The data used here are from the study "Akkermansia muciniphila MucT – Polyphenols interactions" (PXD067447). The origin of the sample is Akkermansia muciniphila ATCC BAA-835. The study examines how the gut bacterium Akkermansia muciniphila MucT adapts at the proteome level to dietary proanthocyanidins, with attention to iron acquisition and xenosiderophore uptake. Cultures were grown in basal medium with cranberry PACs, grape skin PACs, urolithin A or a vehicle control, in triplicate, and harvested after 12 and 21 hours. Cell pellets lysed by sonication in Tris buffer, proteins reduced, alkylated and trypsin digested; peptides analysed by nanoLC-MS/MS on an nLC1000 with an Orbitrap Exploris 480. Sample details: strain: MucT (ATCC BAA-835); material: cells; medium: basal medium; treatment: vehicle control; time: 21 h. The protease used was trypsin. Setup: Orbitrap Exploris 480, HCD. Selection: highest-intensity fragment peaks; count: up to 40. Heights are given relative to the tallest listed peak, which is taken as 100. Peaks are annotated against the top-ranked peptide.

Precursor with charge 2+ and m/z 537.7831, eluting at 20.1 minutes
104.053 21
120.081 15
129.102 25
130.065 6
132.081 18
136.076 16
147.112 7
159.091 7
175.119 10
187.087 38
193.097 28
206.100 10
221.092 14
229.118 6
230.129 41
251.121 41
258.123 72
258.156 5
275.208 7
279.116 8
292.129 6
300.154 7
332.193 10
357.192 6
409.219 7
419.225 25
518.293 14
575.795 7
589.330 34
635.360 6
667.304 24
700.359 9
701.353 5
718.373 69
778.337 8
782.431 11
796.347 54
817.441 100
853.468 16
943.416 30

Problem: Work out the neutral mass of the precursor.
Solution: The m/z less the proton mass (1.00728), all multiplied by 2, is 1073.552 Da.

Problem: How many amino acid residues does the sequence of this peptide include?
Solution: The peptide is 10 residues long.

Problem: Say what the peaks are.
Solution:
y1 +K: 147.11
y3 +GQ: 332.19
y4 +S: 419.23
y5 +V: 518.29
y6 +A: 589.33
y7 +E: 718.37
y8 +V: 817.44
y8++: 409.22
b2 +AW: 258.12
b3 +V: 357.19
y1-H2O: 129.10
y7-H2O: 700.36
y7-NH3: 701.35
a2: 230.13
int VE: 229.12
int VEA: 300.15
imm W: 159.09

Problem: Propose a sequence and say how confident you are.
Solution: AWVEAVSGQK [high, 99%]

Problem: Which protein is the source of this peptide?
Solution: NUDIX hydrolase (Amuc_0278, B2UMR4), residues 94 to 103.

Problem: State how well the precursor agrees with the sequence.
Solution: Theoretical m/z = 537.7826, thus error = +1.0 ppm.